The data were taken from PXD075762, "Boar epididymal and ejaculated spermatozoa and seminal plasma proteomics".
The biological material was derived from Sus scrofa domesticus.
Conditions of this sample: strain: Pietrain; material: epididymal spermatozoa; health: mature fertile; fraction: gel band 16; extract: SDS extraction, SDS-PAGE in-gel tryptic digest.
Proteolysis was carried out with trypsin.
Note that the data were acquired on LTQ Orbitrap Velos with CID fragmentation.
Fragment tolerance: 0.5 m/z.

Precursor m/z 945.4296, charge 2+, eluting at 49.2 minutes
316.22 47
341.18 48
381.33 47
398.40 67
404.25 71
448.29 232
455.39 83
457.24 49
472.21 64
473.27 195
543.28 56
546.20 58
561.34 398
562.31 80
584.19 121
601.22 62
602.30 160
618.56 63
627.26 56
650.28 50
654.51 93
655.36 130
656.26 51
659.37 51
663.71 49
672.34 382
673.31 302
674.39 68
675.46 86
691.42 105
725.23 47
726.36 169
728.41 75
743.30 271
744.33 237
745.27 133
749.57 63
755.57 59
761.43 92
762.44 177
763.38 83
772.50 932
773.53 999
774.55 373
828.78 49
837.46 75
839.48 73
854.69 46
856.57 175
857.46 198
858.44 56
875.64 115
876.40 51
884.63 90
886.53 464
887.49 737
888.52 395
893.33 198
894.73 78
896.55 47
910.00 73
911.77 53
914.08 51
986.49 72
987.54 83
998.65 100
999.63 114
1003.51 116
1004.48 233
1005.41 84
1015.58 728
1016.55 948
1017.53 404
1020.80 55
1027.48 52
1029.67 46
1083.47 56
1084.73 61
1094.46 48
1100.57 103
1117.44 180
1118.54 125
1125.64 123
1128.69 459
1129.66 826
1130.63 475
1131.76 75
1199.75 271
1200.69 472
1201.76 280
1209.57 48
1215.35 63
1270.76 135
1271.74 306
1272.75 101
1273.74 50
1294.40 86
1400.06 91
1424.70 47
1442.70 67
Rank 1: ESC(cam)GGQ(deam)AAIENPNLC(cam)LR - 0.40; alternatively ESC(cam)GGQAAIENPN(deam)LC(cam)LR - 0.25; alternatively ESC(cam)GGQAAIEN(deam)PNLC(cam)LR - 0.25
Neutral mass: 1888.845 Da
Annotated peaks (top candidate):
  772.50 y6
  1015.58 y8
  886.53 y7
  1128.69 y9
  561.34 y4
  1199.75 y10
  1004.48 b10
  448.29 y3
  857.46 b9-H2O
  473.27 b5-H2O
  762.44 b8
  602.30 b6-H2O
  1270.76 y11
  1118.54 b11
  691.42 b7 or y12-H2O(2+)
  1100.57 b11-H2O
  675.46 y5
  1005.41 b10 13C
  763.38 b8 13C
  562.31 y4 13C
  837.46 y15(2+)
  986.49 b10-H2O
  1442.70 b14
  543.28 y4-H2O
  1424.70 b14-H2O